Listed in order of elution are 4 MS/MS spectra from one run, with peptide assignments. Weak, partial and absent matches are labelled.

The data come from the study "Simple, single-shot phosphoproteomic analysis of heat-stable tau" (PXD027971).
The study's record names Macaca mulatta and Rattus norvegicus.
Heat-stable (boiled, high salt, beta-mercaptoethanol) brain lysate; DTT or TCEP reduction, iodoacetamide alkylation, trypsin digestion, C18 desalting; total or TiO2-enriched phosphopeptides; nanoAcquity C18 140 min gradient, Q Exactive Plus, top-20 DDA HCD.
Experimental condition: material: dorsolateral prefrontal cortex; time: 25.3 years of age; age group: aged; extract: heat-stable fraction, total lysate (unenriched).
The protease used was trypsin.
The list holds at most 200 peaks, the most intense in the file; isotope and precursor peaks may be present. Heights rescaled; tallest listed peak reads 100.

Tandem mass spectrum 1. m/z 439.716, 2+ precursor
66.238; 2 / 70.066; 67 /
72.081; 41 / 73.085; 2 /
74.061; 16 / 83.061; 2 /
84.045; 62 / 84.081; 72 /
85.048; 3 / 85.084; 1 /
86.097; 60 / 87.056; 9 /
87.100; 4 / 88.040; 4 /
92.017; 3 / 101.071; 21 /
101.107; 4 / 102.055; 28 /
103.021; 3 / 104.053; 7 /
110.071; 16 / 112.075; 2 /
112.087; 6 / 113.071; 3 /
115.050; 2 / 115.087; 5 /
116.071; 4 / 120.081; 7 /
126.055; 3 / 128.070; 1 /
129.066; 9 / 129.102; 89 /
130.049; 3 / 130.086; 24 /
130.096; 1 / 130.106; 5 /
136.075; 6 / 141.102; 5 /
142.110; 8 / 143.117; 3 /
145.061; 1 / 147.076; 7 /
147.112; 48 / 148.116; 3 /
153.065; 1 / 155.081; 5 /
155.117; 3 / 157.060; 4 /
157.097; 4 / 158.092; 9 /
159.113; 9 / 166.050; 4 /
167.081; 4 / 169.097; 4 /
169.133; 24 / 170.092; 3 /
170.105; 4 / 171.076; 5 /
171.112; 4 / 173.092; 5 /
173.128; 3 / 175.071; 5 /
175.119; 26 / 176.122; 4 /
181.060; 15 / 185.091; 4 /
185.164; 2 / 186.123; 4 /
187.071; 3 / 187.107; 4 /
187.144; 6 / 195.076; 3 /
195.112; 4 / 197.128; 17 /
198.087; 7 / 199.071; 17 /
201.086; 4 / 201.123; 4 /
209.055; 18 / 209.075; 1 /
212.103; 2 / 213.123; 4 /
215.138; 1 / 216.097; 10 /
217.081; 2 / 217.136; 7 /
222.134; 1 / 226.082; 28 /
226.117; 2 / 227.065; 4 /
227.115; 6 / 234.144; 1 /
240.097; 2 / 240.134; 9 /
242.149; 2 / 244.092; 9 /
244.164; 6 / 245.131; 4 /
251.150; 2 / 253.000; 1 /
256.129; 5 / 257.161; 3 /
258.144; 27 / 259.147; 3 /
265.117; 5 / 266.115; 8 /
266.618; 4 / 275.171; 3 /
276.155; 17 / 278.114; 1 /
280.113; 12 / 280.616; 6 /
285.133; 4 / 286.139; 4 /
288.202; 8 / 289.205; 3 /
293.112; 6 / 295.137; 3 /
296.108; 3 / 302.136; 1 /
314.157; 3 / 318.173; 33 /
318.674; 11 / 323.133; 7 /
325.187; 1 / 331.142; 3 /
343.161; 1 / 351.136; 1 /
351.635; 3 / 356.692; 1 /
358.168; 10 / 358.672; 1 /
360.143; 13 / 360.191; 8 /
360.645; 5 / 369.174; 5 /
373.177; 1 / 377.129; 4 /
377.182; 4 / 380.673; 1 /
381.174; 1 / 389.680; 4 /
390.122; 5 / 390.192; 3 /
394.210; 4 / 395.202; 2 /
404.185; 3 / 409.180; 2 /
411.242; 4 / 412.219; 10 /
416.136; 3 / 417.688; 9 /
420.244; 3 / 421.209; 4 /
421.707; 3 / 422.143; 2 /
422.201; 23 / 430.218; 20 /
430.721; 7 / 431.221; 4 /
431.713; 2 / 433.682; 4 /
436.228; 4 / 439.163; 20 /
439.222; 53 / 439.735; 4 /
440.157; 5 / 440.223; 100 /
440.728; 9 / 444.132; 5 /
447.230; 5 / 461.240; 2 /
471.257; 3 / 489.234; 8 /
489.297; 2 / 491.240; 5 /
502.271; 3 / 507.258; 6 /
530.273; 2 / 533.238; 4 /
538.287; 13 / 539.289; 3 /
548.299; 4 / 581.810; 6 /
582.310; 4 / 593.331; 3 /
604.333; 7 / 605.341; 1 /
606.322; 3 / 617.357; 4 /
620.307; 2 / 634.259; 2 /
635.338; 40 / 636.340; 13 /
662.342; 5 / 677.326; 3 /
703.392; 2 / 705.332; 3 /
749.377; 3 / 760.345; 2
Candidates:
#1 ENPVYEK - 30%
Peak assignments: 129.102 [y1-H2O], 84.081 [K-NH3 immonium], 70.066 [P immonium], 84.045 [E-H2O immonium], 147.112 [y1], 72.081 [V immonium], 635.338 [y5], 318.173 [y5(2+)], 226.082 [b2-H2O], 102.055 [a1], 258.144 [y2-H2O], 130.086 [y1-NH3], 422.201 [b4-H2O], 276.155 [y2], 538.287 [y4], 636.340 [y5 isotope], 318.674 [y5(2+) isotope], 216.097 [a2], 244.092 [b2], 87.056 [N immonium], 360.191 [int(PVY)], 489.234 [int(PVYE)], 323.133 [b3-H2O], 136.075 [Y immonium], 227.065 [b2-NH3], 101.107 [K immonium], 421.209 [y3-H2O], 148.116 [y1 isotope], 259.147 [y2-H2O isotope], 749.377 [y6], 539.289 [y4 isotope], 85.048 [E-H2O immonium isotope], 73.085 [V immonium isotope], 85.084 [K-NH3 immonium isotope]

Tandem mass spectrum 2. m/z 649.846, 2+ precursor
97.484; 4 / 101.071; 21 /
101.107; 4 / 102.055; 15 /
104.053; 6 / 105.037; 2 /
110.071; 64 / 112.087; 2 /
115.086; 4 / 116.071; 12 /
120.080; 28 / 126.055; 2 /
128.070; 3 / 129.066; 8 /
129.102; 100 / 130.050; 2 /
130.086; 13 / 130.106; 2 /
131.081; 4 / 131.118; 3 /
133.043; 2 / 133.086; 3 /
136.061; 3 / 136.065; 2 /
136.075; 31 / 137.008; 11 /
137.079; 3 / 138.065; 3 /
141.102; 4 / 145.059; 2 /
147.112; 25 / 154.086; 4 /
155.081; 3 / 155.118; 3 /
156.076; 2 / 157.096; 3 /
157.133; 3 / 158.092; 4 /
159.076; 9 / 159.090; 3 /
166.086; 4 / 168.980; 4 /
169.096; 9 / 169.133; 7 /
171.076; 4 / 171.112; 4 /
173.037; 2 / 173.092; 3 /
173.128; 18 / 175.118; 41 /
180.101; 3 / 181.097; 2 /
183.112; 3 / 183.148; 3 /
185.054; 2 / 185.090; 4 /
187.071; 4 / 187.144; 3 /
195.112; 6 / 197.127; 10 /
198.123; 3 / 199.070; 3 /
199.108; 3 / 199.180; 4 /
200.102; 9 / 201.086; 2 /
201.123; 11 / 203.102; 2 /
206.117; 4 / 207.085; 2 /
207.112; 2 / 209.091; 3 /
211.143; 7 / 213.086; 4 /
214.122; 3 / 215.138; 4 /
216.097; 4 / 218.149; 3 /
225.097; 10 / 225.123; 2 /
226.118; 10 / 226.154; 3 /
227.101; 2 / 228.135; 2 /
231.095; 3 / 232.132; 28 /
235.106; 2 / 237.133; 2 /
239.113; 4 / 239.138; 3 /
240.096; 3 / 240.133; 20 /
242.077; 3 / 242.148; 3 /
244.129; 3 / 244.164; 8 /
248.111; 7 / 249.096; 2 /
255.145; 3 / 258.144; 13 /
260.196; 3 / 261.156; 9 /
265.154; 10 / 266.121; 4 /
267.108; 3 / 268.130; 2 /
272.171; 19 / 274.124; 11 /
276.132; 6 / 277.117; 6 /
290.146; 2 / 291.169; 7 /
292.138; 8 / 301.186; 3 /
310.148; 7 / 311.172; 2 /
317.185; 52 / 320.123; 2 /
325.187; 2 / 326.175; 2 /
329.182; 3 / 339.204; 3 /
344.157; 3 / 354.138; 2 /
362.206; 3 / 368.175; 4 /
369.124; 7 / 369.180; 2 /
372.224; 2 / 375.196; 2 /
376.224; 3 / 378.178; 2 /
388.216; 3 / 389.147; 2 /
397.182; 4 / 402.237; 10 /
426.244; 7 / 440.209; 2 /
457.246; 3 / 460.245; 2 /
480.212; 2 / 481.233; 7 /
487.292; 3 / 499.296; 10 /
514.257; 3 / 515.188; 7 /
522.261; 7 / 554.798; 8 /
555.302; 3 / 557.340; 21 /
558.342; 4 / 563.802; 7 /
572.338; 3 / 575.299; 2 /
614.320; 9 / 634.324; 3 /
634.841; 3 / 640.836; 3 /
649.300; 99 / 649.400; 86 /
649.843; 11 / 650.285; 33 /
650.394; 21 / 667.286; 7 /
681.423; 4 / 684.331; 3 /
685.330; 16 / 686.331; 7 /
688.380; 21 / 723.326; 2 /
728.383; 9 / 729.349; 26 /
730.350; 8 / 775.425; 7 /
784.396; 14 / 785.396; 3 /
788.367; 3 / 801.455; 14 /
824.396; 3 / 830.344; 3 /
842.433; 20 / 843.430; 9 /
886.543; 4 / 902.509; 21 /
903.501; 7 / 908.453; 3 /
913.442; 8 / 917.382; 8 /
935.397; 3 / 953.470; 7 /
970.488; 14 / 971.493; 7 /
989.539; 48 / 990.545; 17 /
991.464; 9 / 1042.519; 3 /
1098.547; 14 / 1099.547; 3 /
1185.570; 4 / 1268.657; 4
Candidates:
#1 ATHSTLMPLATR - 95%
Peak assignments: 110.071 [H immonium], 989.539 [y9], 175.118 [y1], 688.380 [y6], 557.340 [y5], 902.509 [y8], 990.545 [y9 isotope], 801.455 [y7], 649.843 [precursor(2+)], 614.320 [y11(2+)], 554.798 [y10-H2O(2+)], 292.138 [b3-H2O], 310.148 [b3], 563.802 [y10(2+)], 104.053 [M immonium], 397.182 [b4], 158.092 [y1-NH3], 558.342 [y5 isotope], 173.092 [b2], 640.836 [precursor-H2O(2+)], 155.081 [b2-H2O], 555.302 [y10-H2O(2+) isotope], 480.212 [b5-H2O], 112.087 [R-NH3 immonium]

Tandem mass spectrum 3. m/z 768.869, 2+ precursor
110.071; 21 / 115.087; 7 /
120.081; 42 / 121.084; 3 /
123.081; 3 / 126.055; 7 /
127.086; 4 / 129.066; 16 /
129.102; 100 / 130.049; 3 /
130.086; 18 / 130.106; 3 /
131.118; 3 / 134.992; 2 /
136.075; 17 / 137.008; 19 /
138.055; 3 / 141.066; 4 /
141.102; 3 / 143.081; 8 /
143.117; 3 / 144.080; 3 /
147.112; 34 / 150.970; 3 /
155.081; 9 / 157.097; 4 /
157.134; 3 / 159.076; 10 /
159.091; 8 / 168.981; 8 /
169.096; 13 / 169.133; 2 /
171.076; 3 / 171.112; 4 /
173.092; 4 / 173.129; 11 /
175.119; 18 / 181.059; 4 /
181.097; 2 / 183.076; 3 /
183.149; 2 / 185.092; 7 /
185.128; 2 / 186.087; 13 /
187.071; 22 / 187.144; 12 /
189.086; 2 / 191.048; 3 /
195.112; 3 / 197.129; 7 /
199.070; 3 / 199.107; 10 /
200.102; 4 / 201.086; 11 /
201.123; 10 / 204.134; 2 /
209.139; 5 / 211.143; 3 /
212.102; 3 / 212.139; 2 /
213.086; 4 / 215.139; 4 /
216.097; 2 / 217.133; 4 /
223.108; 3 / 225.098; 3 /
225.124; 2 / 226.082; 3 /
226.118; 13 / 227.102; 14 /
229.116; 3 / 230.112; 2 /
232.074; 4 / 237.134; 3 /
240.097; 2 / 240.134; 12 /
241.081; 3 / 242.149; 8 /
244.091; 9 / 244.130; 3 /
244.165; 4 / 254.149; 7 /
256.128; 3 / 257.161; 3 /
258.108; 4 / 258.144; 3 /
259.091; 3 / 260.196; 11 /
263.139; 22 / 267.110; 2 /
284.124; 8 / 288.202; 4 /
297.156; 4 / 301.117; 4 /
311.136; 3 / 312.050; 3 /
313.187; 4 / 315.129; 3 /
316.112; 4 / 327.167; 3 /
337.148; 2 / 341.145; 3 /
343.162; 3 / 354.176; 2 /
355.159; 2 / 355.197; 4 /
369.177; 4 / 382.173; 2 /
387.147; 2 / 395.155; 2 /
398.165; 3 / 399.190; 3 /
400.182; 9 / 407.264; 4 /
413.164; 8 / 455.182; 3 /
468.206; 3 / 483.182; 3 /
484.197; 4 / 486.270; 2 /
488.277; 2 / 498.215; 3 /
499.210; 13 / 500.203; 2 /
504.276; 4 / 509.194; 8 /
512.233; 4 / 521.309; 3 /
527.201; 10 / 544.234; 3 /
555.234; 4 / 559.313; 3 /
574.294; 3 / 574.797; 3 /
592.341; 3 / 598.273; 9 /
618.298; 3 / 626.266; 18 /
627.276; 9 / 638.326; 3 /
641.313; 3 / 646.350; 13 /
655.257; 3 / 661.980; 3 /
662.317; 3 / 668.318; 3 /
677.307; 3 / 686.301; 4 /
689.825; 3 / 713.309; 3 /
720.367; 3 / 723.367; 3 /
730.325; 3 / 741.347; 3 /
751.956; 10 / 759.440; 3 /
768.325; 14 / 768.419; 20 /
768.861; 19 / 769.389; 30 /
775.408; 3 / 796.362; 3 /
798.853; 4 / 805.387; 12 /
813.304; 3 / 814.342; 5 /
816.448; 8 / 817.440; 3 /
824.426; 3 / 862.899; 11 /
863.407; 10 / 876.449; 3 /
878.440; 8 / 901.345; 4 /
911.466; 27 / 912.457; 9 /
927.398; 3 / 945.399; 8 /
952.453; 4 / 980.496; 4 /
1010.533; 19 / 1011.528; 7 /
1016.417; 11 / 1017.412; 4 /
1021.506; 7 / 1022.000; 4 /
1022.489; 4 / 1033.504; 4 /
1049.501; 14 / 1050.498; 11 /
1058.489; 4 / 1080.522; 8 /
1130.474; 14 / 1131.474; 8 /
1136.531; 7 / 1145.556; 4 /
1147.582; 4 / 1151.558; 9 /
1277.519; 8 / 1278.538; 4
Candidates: no reliable match

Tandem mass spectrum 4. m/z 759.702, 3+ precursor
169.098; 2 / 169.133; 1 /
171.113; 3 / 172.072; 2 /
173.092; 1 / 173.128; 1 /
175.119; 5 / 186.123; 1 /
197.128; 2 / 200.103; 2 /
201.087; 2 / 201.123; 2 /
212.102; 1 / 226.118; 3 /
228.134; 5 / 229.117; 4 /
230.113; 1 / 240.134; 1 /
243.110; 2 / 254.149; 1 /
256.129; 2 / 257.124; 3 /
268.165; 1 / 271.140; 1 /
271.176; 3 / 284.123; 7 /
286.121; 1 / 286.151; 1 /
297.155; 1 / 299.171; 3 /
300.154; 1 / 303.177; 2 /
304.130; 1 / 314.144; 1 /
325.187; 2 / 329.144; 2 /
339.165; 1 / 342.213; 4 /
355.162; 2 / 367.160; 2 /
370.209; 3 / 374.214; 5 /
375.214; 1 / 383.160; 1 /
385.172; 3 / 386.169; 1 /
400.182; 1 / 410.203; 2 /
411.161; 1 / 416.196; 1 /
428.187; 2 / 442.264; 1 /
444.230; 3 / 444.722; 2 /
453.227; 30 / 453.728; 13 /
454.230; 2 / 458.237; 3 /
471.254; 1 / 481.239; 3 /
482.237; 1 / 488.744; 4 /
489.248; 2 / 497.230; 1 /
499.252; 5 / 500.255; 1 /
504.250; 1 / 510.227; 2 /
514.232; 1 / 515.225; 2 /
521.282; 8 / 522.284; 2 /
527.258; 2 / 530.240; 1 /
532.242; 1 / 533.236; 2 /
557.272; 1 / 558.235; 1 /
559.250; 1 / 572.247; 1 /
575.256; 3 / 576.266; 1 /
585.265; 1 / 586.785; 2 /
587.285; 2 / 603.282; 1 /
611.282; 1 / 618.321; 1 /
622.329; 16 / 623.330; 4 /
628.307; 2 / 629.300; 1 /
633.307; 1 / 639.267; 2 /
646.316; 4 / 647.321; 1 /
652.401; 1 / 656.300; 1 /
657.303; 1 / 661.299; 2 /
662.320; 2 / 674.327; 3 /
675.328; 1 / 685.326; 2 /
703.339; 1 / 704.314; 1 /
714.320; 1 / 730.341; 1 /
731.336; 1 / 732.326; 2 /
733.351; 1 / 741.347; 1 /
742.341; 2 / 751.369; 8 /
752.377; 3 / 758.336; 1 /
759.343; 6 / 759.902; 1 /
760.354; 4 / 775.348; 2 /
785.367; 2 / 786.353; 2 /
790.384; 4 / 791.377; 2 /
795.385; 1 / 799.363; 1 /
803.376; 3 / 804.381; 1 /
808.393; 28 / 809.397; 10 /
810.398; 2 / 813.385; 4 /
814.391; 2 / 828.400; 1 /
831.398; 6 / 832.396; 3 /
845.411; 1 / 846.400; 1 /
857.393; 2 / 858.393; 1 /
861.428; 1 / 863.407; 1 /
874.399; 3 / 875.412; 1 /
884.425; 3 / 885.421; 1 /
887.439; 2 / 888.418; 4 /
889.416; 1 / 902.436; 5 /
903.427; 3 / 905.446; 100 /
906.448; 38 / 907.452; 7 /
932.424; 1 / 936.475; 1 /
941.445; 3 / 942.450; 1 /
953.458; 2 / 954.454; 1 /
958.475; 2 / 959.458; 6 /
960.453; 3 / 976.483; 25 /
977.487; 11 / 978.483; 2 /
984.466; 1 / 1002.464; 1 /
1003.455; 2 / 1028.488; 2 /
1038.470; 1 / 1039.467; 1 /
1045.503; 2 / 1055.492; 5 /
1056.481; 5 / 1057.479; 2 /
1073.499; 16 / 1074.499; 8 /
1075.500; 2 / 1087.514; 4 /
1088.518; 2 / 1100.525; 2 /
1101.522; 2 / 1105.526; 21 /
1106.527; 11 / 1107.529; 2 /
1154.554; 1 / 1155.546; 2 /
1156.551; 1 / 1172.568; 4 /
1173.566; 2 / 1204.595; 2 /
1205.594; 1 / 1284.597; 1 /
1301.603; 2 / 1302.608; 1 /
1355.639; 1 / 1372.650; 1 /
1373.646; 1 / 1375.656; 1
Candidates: no confident match